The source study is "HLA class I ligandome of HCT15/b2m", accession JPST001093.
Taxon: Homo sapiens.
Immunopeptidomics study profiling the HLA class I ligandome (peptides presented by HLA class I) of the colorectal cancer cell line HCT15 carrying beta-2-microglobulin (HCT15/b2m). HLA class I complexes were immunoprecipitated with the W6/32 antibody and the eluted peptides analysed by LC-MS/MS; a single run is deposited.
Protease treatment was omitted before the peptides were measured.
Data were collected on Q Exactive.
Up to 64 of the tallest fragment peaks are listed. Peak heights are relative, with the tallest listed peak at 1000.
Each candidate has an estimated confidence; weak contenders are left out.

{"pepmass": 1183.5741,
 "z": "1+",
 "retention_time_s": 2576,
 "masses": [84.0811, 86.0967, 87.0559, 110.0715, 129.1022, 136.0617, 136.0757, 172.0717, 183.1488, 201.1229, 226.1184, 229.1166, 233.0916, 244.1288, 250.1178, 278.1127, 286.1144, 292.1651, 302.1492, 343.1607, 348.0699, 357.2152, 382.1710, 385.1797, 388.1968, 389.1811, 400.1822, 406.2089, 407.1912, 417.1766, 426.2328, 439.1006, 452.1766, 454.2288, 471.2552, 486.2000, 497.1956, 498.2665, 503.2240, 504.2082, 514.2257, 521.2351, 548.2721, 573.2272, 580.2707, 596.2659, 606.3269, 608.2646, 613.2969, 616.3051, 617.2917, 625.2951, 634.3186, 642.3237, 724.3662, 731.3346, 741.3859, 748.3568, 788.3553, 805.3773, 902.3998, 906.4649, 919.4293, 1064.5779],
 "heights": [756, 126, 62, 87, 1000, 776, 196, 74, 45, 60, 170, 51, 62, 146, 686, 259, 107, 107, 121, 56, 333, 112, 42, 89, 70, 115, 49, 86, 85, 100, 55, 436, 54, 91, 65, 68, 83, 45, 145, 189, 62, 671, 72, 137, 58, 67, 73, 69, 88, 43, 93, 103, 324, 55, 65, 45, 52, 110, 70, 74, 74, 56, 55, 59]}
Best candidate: NYKDLNGNVF, very strong
Modified residues: none
Monoisotopic mass: 1182.5669 Da
Explained intensity: 45%
Bonds covered: 7 of 9
Protein match: Translocon-associated protein subunit alpha (SSR1, P43307)
Residues: 176-185
Species: Homo sapiens
Measured neutral mass: 1182.567 Da
Residues whose order the peaks leave open: N1-Y2, V9-F10
Ions assigned:
mz,ion
84.0811,Imm-K-NH3
86.0967,Imm-L/I
87.0559,a1+
136.0757,Imm-Y
250.1178,a2+
278.1127,b2+
286.1144,internal NGN
343.1607,internal DLN
357.2152,internal KDL
385.1797,internal NGNV
400.1822,internal DLNG
406.2089,b3+
407.1912,internal YKD
471.2552,internal KDLN
521.2351,b4+
606.3269,a5+
616.3051,b5-H2O+
617.2917,b5-NH3+
634.3186,b5+
731.3346,b6-NH3+
748.3568,b6+
788.3553,b7-NH3+
805.3773,b7+
902.3998,b8-NH3+
906.4649,y8+
919.4293,b8+